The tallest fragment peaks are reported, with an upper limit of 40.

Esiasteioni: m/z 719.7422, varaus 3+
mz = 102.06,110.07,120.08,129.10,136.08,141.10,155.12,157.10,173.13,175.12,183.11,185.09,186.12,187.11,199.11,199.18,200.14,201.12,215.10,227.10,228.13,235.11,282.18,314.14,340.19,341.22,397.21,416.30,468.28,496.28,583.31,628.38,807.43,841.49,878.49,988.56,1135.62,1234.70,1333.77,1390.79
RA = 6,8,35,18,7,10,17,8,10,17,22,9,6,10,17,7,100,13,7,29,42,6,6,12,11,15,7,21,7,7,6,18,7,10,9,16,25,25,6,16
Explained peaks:
102.06  imm E
120.08  imm F
129.10  internal GV-CO
157.10  internal GV
173.13  internal IS-CO
175.12  y1
183.11  internal IS-H2O
185.09  internal SP
199.11  internal PE-CO
200.14  a2
201.12  internal IS
227.10  internal PE
228.13  b2
314.14  internal SPE
340.19  internal PEL
341.22  b3
397.21  internal PELG
416.30  y3
496.28  internal PELGV
628.38  y5
807.43  b8-NH3
841.49  y7
988.56  y8
1135.62  y9
1234.70  y10
1333.77  y11
1390.79  y12
Possible sequences:
  NLISPELGVVFFNVPDKLR - 99%
Chemical formula: C101H161N25O27
Monoisotopic mass: 2156.1994 Da
Error: +2.5 ppm
Explained intensity: 83%
Bond coverage: 11 of 18
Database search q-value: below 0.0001
Residues the ladder does not order: N1-L2, S4-L7, N13-V14, P15-D16, K17-L18

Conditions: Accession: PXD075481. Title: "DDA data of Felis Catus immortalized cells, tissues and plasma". Biological source: Felis catus. The sample: material: brain tissue; health: healthy. Peptides were generated by digestion with trypsin. Measured on Q Exactive HF (HCD).